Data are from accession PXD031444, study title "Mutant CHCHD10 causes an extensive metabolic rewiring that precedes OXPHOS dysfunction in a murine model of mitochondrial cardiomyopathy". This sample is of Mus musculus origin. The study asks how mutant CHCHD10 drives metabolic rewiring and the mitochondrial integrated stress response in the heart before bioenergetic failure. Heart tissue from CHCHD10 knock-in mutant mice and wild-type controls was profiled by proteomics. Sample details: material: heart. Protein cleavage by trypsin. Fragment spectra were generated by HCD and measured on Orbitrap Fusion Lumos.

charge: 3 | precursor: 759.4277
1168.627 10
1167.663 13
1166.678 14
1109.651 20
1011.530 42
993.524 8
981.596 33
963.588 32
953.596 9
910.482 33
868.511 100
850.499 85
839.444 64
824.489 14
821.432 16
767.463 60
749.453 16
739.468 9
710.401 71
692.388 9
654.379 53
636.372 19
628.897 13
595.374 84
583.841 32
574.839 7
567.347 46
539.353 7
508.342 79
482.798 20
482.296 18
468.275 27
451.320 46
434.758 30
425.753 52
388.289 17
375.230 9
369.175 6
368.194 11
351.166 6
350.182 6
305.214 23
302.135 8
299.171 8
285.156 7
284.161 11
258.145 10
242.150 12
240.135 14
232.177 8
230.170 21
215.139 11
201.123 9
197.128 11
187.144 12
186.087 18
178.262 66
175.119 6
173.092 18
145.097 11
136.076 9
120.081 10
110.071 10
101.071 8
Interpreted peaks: 101.071 = Q immonium, 136.076 = Y immonium, 145.097 = internal TA-CO, 173.092 = internal TA, 186.087 = internal QG, 187.144 = internal LT-CO, 197.128 = internal LT-H2O, 201.123 = internal SL, 215.139 = internal LT, 240.135 = internal GVT-H2O, 242.150 = internal IQ, 258.145 = internal GVT, 285.156 = internal QGV, 299.171 = internal IQG, 302.135 = internal TAE, 305.214 = whole tag, 451.320 = y1, 468.275 = b1, 508.342 = y2, 539.353 = a2, 567.347 = b2, 595.374 = y3, 636.372 = b3-H2O, 654.379 = b3, 692.388 = y4-H2O, 710.401 = y4, 739.468 = a4, 749.453 = b4-H2O, 767.463 = b4, 821.432 = y5-H2O, 839.444 = y5, 850.499 = b5-H2O, 868.511 = b5, 910.482 = y6, 953.596 = a6, 963.588 = b6-H2O, 981.596 = b6, 993.524 = y7-H2O, 1011.530 = y7, 1109.651 = b7, 1166.678 = b8
Candidates, best first:
#1 (+304.21)-YVSLTIQGVTAEDSGK(+304.21) | 99%
Modified residues: a TMTpro tag on the N-terminus and a TMTpro tag on K16 | Monoisotopic mass: 2275.2557 Da | Precursor error: +2.5 ppm | Share of listed intensity explained: 75% | Organism: Mus musculus | Precursor neutral mass: 2275.261 Da | Residues whose order the peaks leave open: none